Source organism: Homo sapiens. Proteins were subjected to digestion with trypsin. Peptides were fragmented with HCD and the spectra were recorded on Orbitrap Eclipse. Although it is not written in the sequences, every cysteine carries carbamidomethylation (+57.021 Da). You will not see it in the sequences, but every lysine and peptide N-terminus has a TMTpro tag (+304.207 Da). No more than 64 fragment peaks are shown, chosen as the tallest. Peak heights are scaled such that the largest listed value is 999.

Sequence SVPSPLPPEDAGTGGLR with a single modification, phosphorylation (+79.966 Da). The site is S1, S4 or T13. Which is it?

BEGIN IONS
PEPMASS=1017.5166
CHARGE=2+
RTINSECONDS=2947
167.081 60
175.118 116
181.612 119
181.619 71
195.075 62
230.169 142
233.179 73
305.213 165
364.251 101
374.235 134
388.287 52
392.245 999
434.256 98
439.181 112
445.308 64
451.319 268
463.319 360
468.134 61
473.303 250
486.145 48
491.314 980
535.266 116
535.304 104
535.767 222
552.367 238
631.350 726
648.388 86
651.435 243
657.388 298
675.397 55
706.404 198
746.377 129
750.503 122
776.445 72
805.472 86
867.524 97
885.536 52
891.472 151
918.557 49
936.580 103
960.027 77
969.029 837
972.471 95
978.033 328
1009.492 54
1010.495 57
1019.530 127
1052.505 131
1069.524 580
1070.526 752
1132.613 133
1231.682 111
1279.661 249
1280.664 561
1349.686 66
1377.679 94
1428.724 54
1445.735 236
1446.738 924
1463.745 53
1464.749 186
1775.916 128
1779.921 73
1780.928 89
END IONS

The evidence from b1 at 392.245 and b2 at 491.314 fits S4 and not S1. The ion evidence from y7 at 631.350, y11 at 1069.524 and y13 at 1279.661 matches a modified S4 and not a modification on T13. The site is S4, that is, SVPS(+79.97)PLPPEDAGTGGLR.

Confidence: 98%
Fragment ions: 175.118 y1, 631.350 y7, 746.377 y8, 972.471 y10, 1069.524 y11, 535.266 y11++, 1279.661 y13, 392.245 b1, 491.314 b2, 1052.505 y11-NH3, 1445.735 y15-H3PO4, 473.303 b2-H2O, 657.388 b4-H3PO4, 867.524 b6-H3PO4, 364.251 a1, 463.319 a2, 439.181 int. PPED, 305.213 tag ion, 1070.526 y11 13C